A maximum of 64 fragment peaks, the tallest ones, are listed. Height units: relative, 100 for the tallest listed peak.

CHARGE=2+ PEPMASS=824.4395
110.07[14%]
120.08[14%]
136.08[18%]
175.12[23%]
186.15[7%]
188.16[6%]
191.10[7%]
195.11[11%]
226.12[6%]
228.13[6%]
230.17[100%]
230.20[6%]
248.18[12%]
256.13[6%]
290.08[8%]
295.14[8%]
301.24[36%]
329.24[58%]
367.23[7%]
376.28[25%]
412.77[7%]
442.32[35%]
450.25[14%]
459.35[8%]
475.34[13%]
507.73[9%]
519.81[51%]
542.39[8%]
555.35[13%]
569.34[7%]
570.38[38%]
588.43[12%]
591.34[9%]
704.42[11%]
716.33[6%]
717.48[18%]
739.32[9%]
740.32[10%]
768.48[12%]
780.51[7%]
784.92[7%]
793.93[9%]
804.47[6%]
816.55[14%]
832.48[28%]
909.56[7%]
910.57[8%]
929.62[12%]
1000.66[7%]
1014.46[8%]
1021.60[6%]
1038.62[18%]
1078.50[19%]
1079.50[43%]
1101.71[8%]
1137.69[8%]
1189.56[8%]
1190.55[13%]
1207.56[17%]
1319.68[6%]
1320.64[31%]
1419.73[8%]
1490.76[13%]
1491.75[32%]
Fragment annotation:
mz,ion
120.08,Imm-F
175.12,y1+
230.17,tag ion
301.24,a1+
329.24,b1+
442.32,b2+
450.25,y3+
542.39,a3+
570.38,b3+
739.32,y5+
780.51,b5+
909.56,b6+
1078.50,y8+
Ranked matches: {"(+229.16)-VIQPIEC(+57.02)EFQR": 0.99}
PTMs: a TMT 6/10/11-plex tag on the N-terminus and carbamidomethylation on C7; Chemical formula: C70[13C]4H119N18[15N]O21S; Precursor error: -0.5 ppm; Bonds covered: 7 of 10; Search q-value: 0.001; Protein match: Follistatin-related protein 5 (FSTL5, Q8N475); Organism: Homo sapiens; Precursor neutral mass: 1646.864 Da

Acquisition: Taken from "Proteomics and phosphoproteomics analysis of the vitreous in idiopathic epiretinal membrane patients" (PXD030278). Sample from Homo sapiens. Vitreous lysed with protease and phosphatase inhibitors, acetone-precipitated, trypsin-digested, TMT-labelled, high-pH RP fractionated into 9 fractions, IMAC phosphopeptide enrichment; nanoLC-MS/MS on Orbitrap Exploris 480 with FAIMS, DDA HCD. Conditions of this sample: material: vitreous humor. Peptides were produced with trypsin as the protease. Tandem mass spectra were obtained on Orbitrap Exploris 480 by means of HCD fragmentation.